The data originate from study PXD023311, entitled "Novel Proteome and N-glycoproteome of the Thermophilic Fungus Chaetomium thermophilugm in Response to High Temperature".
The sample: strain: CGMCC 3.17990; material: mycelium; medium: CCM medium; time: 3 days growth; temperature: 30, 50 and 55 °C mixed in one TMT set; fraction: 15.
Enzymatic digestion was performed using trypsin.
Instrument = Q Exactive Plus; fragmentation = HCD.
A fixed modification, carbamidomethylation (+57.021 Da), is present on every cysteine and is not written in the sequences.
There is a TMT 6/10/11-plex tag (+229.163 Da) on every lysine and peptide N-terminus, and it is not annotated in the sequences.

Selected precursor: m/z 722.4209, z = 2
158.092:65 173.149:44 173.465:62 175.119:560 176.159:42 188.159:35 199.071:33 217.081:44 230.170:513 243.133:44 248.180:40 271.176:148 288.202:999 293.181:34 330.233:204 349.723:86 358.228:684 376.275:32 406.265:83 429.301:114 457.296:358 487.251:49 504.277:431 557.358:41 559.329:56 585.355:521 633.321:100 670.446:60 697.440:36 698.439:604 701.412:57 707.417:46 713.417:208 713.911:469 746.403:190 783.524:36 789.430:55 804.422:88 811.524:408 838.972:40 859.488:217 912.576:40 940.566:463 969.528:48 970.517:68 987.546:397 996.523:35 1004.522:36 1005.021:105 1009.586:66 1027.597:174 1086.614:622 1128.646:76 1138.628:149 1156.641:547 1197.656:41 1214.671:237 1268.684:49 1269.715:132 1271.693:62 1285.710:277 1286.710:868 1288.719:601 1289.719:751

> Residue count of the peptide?
10 residues in total.

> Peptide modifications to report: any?
No, there is none to report.

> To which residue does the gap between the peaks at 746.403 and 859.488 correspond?
Between the peaks lies a gap of 113.085, matching leucine or isoleucine (L/I), for which the residue mass is 113.084.

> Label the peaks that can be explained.
175.12 (y1), 288.20 (y2), 504.28 (y4), 633.32 (y5), 746.40 (y6), 859.49 (y7), 987.55 (y8), 1086.61 (y9), 358.23 (b1), 457.30 (b2), 585.36 (b3), 698.44 (b4), 811.52 (b5), 940.57 (b6), 1027.60 (b7), 1156.64 (b8), 1269.72 (b9), 158.09 (y1-NH3), 271.18 (y2-NH3), 487.25 (y4-NH3), 969.53 (y8-H2O), 970.52 (y8-NH3), 1009.59 (b7-H2O), 1138.63 (b8-H2O), 330.23 (a1), 429.30 (a2), 557.36 (a3), 670.45 (a4), 783.52 (a5), 912.58 (a6), 1128.65 (a8), 713.42 (precursor-H2O(2+)), 713.91 (precursor-NH3(2+)), 199.07 (internal ES-H2O), 217.08 (internal ES), 243.13 (internal LE), 230.17 (cleaved tag)

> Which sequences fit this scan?
QVQLLESEIR
Confidence: almost certain

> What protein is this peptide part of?
Serine/threonine-protein phosphatase (CTHT_0069360, G0SHA9, Chaetomium thermophilum), residues 27 to 36.

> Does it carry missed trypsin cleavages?
Zero.